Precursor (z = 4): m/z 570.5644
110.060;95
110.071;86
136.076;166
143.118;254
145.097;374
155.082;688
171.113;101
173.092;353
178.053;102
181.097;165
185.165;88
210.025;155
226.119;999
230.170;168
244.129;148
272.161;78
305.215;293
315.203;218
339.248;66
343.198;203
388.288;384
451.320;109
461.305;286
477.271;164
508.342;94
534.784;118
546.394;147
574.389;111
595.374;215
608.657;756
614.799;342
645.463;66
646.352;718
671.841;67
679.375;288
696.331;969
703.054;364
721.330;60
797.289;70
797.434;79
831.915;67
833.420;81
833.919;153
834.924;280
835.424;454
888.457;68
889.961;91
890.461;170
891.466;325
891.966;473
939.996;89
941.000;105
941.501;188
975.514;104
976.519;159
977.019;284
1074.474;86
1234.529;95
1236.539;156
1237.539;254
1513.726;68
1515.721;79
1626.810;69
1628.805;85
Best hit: ATAVIK[+304.2071]YC[+57.0215]DRSDSGK[+304.2071]
Estimated confidence: very strong, 99%
PTMs: a TMTpro tag on K6, carbamidomethylation on C8 and a TMTpro tag on K15 | Formula: C85[13C]14H165N23[15N]4O31S | Precursor mass error: +2.1 ppm | Matched intensity: 59% | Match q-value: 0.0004 | Protein: Titin (Ttn, A2ASS6) | Protein's organism: Mus musculus | Residues the ladder does not order: A1-T2, S11-D12
Assignments:
136.08	Imm-Y
143.12	AV-CO internal
145.10	a2
155.08	b2-H2O
171.11	AV internal
173.09	b2
226.12	b3-H2O
244.13	b3
272.16	TAV internal
305.22	whole tag
315.20	a4
343.20	b4
451.32	y1
477.27	y6^2+
508.34	y2
534.78	y7^2+
546.39	IK[+304.2071] internal
595.37	y3
608.66	y10^3+
614.80	y8^2+
645.46	VIK[+304.2071] internal
646.35	y11^3+
679.38	y12^3+
696.33	y9^2+
703.05	y13^3+
797.43	y5

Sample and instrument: Species in the dataset: Acyrthosiphon pisum and Mus musculus. Experimental condition: material: tissue membrane protein fraction (pooled TMT mix of six tissues); tmt channels: kidney, heart, brain, liver, brown adipose tissue, white adipose tissue (2 replicates each), tissue mixture; extract: SDC-ACE enriched de-palmitoylated peptides; method: TMTpro labelling, high pH RP fractionation, Orbitrap Exploris 480, HCD; fraction: high pH fraction 05. The protease used was trypsin. Fragmented by HCD.